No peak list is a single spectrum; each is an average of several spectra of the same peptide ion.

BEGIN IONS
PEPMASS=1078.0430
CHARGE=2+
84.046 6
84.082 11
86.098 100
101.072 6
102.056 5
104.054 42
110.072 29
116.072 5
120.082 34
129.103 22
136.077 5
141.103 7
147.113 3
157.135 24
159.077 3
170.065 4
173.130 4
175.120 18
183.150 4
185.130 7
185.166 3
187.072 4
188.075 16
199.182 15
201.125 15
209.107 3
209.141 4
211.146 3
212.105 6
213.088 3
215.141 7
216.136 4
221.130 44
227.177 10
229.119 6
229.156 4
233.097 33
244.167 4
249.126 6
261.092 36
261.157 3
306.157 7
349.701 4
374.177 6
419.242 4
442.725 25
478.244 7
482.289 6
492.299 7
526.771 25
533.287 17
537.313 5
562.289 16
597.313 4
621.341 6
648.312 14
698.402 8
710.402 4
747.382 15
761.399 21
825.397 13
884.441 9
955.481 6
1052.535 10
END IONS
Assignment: M(ox)LERMELIAPAHVDNPFR, 0.75; or MLERM(ox)ELIAPAHVDNPFR, 0.25
Fragment matches (top candidate): 175.120 (y(1)) | 419.242 (y(3)) | 533.287 (y(4)) | 648.312 (y(5)) | 747.382 (y(6)) | 884.441 (y(7)) | 955.481 (y(8)) | 1052.535 (y(9)) | 526.771 (y(9) 2+) | 562.289 (y(10) 2+) | 157.135 (IA-CO internal) | 185.130 (IA internal) | 199.182 (LI-CO internal) | 209.107 (AH internal) | 212.105 (NP internal) | 227.177 (LI internal) | 233.097 (ME-CO internal) | 261.092 (ME internal) | 306.157 (PAH internal) | 374.177 (MEL internal) | 84.046 (Imm-E-H2O) | 86.098 (Imm-L/I) | 102.056 (Imm-E) | 104.054 (Imm-M) | 110.072 (Imm-H) | 120.082 (Imm-F)

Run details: The sample under study is from Escherichia coli. Which fragmentation method? HCD.